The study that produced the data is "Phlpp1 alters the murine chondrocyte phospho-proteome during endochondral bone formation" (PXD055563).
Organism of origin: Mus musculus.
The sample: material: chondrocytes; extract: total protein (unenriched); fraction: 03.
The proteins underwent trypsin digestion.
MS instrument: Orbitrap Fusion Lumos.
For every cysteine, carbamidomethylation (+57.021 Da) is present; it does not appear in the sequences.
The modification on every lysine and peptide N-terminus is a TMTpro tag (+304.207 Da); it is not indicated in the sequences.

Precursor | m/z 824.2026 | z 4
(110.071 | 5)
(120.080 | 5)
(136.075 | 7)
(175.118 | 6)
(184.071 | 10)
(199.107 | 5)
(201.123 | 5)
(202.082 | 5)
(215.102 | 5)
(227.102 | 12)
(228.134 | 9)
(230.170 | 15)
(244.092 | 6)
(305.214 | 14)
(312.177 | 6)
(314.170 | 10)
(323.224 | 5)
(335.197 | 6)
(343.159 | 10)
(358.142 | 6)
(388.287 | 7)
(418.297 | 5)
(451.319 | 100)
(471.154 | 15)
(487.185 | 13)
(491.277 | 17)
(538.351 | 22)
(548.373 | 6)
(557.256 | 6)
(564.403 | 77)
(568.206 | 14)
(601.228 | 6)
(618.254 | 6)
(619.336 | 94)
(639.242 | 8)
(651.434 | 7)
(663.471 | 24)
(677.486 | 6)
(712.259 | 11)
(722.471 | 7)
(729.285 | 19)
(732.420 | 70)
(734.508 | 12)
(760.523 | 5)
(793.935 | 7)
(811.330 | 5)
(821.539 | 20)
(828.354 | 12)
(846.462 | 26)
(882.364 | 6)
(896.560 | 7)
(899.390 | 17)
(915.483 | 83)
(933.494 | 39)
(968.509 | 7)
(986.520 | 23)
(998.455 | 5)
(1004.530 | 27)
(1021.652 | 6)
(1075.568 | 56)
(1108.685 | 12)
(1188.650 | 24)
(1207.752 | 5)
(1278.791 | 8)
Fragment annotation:
| m/z | ion |
|---|---|
| 451.319 | y1 |
| 564.403 | y2 |
| 663.471 | y3 |
| 734.508 | y4 |
| 821.539 | y5 |
| 1021.652 | y7 |
| 1108.685 | y8 |
| 1207.752 | y9 |
| 1278.791 | y10 |
| 491.277 | b2 |
| 619.336 | b3 |
| 732.420 | b4 |
| 846.462 | b5 |
| 933.494 | b6 |
| 1004.530 | b7 |
| 1075.568 | b8 |
| 1188.650 | b9 |
| 915.483 | b6-H2O |
| 986.520 | b7-H2O |
| 184.071 | internal NS-H2O |
| 199.107 | internal PE-CO |
| 201.123 | internal SL |
| 202.082 | internal NS |
| 227.102 | internal PE |
| 228.134 | internal IN |
| 244.092 | internal EN |
| 358.142 | internal PEM |
| 487.185 | internal PEME |
| 601.228 | internal PEMEN |
| 729.285 | internal PEMENQ |
| 305.214 | whole tag |
Shortlist: {"GEQINSAALPEMENQVAVSSLSAVIK": "99%"}
Modifications: only the fixed ones; Calculated mass: 3292.7834 Da; Error: -0.6 ppm; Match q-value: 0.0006; Source protein: DNA mismatch repair protein Msh2 (Msh2, P43247); Protein positions: 250-275; Order not shown by the fragments: G1-E2, P10-V16, S20-L21